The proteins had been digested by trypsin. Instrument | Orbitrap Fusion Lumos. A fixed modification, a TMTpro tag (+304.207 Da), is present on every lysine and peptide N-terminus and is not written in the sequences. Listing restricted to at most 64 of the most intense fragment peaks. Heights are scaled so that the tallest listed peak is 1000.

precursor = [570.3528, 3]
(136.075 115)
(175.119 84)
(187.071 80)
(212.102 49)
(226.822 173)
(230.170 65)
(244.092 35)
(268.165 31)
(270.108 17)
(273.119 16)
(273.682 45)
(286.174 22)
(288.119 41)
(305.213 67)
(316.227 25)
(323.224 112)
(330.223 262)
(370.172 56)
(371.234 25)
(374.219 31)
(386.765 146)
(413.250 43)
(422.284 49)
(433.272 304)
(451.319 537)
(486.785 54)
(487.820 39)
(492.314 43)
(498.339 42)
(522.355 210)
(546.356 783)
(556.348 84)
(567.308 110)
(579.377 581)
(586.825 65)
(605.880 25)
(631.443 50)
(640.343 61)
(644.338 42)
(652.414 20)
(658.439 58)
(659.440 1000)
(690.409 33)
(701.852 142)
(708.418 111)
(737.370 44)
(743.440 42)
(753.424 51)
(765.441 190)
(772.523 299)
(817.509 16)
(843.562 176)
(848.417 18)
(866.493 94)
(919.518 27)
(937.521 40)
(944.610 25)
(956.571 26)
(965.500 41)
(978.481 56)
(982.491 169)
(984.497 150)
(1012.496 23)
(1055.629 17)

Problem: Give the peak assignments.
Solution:
y(1) +K 451.32
y(2) +A 522.36
y(3) +G 579.38
y(4) +E 708.42
y(5) +G 765.44
y(6) +T 866.49
y(7) +A 937.52
b(1) +Q 433.27
b(2) +I 546.36
b(3) +I 659.44
b(4) +I 772.52
b(5) +A 843.56
b(6) +T 944.61
y(4)-18 690.41
y(5)-18^2 374.22
y(7)-18 919.52
a(3) 631.44
int. GE 187.07
int. GEG 244.09
int. IAT-18 268.17
int. TGE-18 270.11
int. IAT 286.17
int. TGE 288.12
whole tag 305.21

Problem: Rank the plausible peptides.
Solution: QIIIATGEGAK, probability 99%

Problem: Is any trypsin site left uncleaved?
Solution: No missed sites.